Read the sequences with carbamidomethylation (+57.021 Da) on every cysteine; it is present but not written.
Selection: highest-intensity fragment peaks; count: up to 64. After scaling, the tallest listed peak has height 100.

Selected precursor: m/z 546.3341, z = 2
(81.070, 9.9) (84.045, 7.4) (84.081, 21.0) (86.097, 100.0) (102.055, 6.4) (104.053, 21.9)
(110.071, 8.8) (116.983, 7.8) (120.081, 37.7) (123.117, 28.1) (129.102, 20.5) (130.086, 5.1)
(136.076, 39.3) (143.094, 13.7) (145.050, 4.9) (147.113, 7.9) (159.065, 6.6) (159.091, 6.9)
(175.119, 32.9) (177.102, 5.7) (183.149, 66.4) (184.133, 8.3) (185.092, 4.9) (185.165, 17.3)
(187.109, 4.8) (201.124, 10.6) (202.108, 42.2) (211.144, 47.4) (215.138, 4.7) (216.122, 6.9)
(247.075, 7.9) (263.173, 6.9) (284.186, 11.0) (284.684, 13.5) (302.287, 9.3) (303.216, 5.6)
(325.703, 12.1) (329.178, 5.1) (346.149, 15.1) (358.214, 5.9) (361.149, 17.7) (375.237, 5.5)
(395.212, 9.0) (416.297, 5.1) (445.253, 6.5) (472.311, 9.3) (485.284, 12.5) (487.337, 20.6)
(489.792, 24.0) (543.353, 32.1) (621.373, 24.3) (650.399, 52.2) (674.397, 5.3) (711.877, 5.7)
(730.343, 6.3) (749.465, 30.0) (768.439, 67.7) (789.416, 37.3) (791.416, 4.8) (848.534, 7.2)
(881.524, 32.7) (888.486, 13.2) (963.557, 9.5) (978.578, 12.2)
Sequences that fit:
  LPIFSFLVR: 0.99
Elemental formula: C55H86N12O11
Precursor error: -0.2 ppm
Share of listed intensity explained: 39%
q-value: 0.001
Neutral mass: 1090.654 Da
Residues the ladder does not order: S5-V8
Fragment annotation:
(81.070, 9.9)(n/a) (84.045, 7.4)(n/a) (84.081, 21.0)(n/a) (86.097, 100.0)(imm. L/I) (102.055, 6.4)(n/a) (104.053, 21.9)(n/a)
(110.071, 8.8)(n/a) (116.983, 7.8)(n/a) (120.081, 37.7)(imm. F) (123.117, 28.1)(n/a) (129.102, 20.5)(n/a) (130.086, 5.1)(n/a)
(136.076, 39.3)(n/a) (143.094, 13.7)(n/a) (145.050, 4.9)(n/a) (147.113, 7.9)(n/a) (159.065, 6.6)(n/a) (159.091, 6.9)(n/a)
(175.119, 32.9)(y1) (177.102, 5.7)(n/a) (183.149, 66.4)(a2) (184.133, 8.3)(n/a) (185.092, 4.9)(n/a) (185.165, 17.3)(n/a)
(187.109, 4.8)(n/a) (201.124, 10.6)(n/a) (202.108, 42.2)(n/a) (211.144, 47.4)(b2) (215.138, 4.7)(n/a) (216.122, 6.9)(n/a)
(247.075, 7.9)(n/a) (263.173, 6.9)(n/a) (284.186, 11.0)(n/a) (284.684, 13.5)(n/a) (302.287, 9.3)(n/a) (303.216, 5.6)(n/a)
(325.703, 12.1)(n/a) (329.178, 5.1)(n/a) (346.149, 15.1)(n/a) (358.214, 5.9)(int PIF) (361.149, 17.7)(n/a) (375.237, 5.5)(n/a)
(395.212, 9.0)(n/a) (416.297, 5.1)(n/a) (445.253, 6.5)(n/a) (472.311, 9.3)(n/a) (485.284, 12.5)(n/a) (487.337, 20.6)(n/a)
(489.792, 24.0)(y8²⁺) (543.353, 32.1)(n/a) (621.373, 24.3)(y5) (650.399, 52.2)(n/a) (674.397, 5.3)(n/a) (711.877, 5.7)(n/a)
(730.343, 6.3)(n/a) (749.465, 30.0)(n/a) (768.439, 67.7)(y6) (789.416, 37.3)(n/a) (791.416, 4.8)(n/a) (848.534, 7.2)(n/a)
(881.524, 32.7)(y7) (888.486, 13.2)(n/a) (963.557, 9.5)(n/a) (978.578, 12.2)(y8)

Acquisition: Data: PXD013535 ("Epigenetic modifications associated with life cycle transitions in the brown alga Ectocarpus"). Source organism: Ectocarpus siliculosus. Experimental condition: strain: Ec32; material: histones from isolated nuclei; extract: acid-extracted histones, SDS-PAGE gel band, protease digest. The sample was digested using trypsin. The instrument in this experiment was Q Exactive HF-X; ions were fragmented by HCD.